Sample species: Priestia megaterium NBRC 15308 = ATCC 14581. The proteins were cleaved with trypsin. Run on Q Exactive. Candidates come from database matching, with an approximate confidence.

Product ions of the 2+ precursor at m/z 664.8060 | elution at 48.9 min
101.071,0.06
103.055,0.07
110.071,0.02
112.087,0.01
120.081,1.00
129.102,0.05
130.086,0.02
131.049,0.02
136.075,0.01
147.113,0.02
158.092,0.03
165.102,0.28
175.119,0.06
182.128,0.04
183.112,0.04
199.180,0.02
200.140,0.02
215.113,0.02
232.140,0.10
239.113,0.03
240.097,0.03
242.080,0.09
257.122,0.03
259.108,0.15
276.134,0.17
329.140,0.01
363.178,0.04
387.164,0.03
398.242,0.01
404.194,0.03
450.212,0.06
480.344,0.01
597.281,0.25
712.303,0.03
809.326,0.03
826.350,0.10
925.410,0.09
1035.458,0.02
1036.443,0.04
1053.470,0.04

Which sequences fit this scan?
FQQVNDFSMGR
Conf.: confident, 99%

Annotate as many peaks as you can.
imm. Q 101.07 | imm. R-NH3 112.09 | imm. F 120.08 | y1-NH3 158.09 | y1 175.12 | y2-NH3 215.11 | y2 232.14 | internal-QQ 257.12 | b2-NH3 259.11 | b2 276.13 | y3 363.18 | b3-NH3 387.16 | b3 404.19 | y4 450.21 | y5 597.28 | y6 712.30 | y7-NH3 809.33 | y7 826.35 | y8 925.41 | y9-H2O 1035.46 | y9-NH3 1036.44 | y9 1053.47